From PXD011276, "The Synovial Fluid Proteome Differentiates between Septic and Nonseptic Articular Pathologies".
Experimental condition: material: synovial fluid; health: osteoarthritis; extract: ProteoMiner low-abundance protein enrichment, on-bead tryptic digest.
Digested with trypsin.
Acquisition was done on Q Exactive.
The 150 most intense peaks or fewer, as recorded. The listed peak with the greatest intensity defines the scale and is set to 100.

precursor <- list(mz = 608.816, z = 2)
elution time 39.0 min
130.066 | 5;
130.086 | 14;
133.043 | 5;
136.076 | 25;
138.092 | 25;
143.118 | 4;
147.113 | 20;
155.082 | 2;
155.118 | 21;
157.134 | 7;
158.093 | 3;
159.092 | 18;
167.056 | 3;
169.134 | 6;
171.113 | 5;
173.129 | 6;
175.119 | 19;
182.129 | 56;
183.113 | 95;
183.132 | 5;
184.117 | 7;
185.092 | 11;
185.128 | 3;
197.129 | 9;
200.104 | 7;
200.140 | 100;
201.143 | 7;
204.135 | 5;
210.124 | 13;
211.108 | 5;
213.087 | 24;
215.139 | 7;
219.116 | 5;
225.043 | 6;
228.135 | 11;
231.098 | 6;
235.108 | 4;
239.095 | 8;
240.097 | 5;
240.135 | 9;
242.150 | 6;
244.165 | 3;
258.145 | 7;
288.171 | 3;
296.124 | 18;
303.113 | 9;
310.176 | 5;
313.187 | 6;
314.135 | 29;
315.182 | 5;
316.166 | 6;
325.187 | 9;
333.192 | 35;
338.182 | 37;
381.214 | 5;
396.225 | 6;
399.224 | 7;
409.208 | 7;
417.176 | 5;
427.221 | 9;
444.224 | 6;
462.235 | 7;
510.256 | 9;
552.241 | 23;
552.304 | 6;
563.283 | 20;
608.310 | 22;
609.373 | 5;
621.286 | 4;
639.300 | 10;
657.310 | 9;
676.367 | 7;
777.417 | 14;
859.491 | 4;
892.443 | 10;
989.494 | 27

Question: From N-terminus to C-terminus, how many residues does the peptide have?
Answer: 10 residues.

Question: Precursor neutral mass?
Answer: 1215.617 Da, the result of (m/z minus 1.00728) times 2.

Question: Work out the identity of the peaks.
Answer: 147.113 = y1, 333.192 = y2, 462.235 = y3, 563.283 = y4, 676.367 = y5, 777.417 = y6, 892.443 = y7, 989.494 = y8, 228.135 = b2, 325.187 = b3, 130.086 = y1-NH3, 315.182 = y2-H2O, 316.166 = y2-NH3, 444.224 = y3-H2O, 210.124 = b2-H2O, 211.108 = b2-NH3, 200.140 = a2, 296.124 = int(PDT-H2O), 314.135 = int(PDT), 417.176 = int(TEW), 427.221 = int(PDTI), 657.310 = int(PDTITE), 159.092 = immonium W, 201.143 = a2 isotope

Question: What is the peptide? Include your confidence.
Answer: QVPDTITEWK
Estimated confidence: 99%